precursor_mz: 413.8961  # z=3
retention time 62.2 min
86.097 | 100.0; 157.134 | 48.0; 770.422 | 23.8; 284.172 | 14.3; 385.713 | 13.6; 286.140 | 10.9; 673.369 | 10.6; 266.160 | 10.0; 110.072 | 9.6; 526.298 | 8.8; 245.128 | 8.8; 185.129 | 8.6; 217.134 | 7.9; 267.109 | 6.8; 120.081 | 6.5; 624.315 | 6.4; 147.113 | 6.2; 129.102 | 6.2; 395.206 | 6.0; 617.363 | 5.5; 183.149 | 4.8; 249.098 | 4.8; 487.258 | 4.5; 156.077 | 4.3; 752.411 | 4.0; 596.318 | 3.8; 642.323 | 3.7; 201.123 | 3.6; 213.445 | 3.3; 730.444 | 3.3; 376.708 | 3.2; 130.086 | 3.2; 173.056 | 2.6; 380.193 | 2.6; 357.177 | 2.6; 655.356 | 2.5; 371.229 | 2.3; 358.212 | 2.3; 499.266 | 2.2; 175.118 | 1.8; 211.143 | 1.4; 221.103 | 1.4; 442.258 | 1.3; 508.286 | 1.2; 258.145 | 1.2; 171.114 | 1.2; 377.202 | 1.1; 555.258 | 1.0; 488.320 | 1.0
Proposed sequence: ALGDIPFIEHK, probability 0.99
Chemical formula: C58H90N14O16; Theoretical neutral mass: 1238.6659 Da; Bonds covered: 7 of 10; Observed mass: 1238.666 Da
Peak assignments: 86.097 immonium L/I, 110.072 immonium H, 120.081 immonium F, 129.102 y1-H2O+, 130.086 y1-NH3+, 147.113 y1+, 157.134 a2+, 171.114 int(LG), 173.056 int(GD), 183.149 int(IP-CO), 185.129 b2+, 211.143 int(IP), 217.134 int(PF-CO), 245.128 int(PF), 249.098 int(EH-H2O), 266.160 y2-H2O+, 267.109 int(EH), 284.172 y2+, 286.140 int(LGD), 357.177 b4+, 358.212 int(IPF), 376.708 y6-H2O++, 377.202 y6-NH3++, 380.193 int(IEH), 385.713 y6++, 395.206 y3-H2O+, 442.258 y7++, 487.258 int(PFIE), 508.286 y4-H2O+, 526.298 y4+, 624.315 int(PFIEH), 655.356 y5-H2O+, 673.369 y5+, 752.411 y6-H2O+, 770.422 y6+

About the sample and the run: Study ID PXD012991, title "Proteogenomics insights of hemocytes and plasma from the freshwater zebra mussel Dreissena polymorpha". The analysed material came from Dreissena polymorpha. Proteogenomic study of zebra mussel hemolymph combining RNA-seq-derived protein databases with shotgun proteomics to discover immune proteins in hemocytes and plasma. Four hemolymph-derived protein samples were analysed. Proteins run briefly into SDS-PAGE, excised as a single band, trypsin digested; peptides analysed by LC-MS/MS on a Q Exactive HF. Proteins were proteolysed with trypsin.